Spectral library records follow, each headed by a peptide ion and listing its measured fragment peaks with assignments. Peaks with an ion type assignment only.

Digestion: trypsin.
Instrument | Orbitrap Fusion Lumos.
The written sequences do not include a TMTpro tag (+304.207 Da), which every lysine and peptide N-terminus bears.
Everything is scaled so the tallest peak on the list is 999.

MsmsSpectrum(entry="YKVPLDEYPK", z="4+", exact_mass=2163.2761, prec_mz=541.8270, peak_mz=[136.076, 245.076, 274.690, 305.215, 326.170, 450.793, 451.322, 468.278, 500.328, 548.373, 605.398, 662.909, 727.431, 727.932], I=[552, 59, 645, 144, 175, 487, 647, 57, 914, 999, 141, 479, 370, 380], assignment=["Imm-Y", "internal DE", "y2 2+", "intact tag", "internal PLD", "b2 2+", "y1", "b1", "b3 2+", "y2", "b5 2+", "b6 2+", "b7 2+", "b7 2+ M+1"])
Match confidence: almost certain

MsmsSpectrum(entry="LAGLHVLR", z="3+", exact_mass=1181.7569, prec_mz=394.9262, peak_mz=[110.071, 175.119, 209.139, 213.160, 237.134, 262.668, 271.176, 288.202, 305.214, 308.171, 350.218, 383.240, 387.271, 390.304, 398.753, 407.240, 418.299, 489.335, 507.303, 518.363, 524.329, 546.357, 631.446, 637.413, 659.441, 694.435, 748.446, 765.471], I=[566, 288, 114, 35, 123, 699, 87, 302, 129, 66, 48, 46, 848, 162, 79, 27, 442, 275, 69, 26, 600, 999, 241, 47, 380, 271, 33, 522], assignment=["Imm-H", "y1", "internal HV-CO", "internal VL", "internal HV", "y4 2+", "y2-NH3", "y2", "intact tag", "internal GLH", "internal LHV", "y7 2+", "y3", "a1", "b5 2+", "internal GLHV", "b1", "b2", "y4-NH3", "a3", "y4", "b3", "a4", "y5", "b4", "y6", "y7-NH3", "y7"])
Match confidence: almost certain

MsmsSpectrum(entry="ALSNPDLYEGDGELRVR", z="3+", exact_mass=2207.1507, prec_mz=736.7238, peak_mz=[136.075, 175.119, 213.087, 272.189, 365.221, 376.252, 451.245, 489.335, 526.344, 543.371, 558.356, 576.365, 653.840, 672.401, 690.410, 712.409, 729.435, 731.052, 759.880, 883.474, 884.457, 901.480, 902.489, 1013.499, 1176.569, 1307.680, 1501.732], I=[101, 203, 176, 143, 999, 217, 215, 205, 87, 103, 70, 226, 467, 74, 757, 152, 382, 98, 120, 75, 228, 118, 500, 196, 131, 94, 111], assignment=["Imm-Y", "y1", "internal PD", "y4 2+", "y6 2+", "b1", "y8 2+", "b2", "y4-NH3", "y4", "b3-H2O", "b3", "y11 2+", "b4-H2O", "b4", "y6-NH3", "y6", "p-NH3 3+", "y13 2+", "y8-H2O", "y8-NH3", "y8", "b6", "y9-NH3", "y10-NH3", "b9", "y13-NH3"])
Match confidence: almost certain

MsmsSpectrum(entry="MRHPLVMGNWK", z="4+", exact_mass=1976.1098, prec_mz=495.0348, peak_mz=[159.091, 211.143, 296.681, 305.214, 310.690, 356.698, 365.211, 413.738, 451.320, 461.768, 470.280, 511.302, 519.814, 585.334, 592.356, 613.845, 637.401, 670.866, 712.388, 729.417, 734.414, 791.438], I=[561, 28, 33, 106, 205, 51, 135, 96, 999, 60, 544, 45, 449, 146, 61, 225, 105, 385, 40, 28, 27, 85], assignment=["Imm-W", "internal PL", "b2 2+", "intact tag", "y2-NH3 2+", "b3-NH3 2+", "b3 2+", "b4 2+", "y1", "b5-NH3 2+", "b5 2+", "b6-NH3 2+", "b6 2+", "b7 2+", "b2", "b8 2+", "y2", "b9 2+", "b3-NH3", "b3", "y3-NH3", "y4-NH3"])
Match confidence: almost certain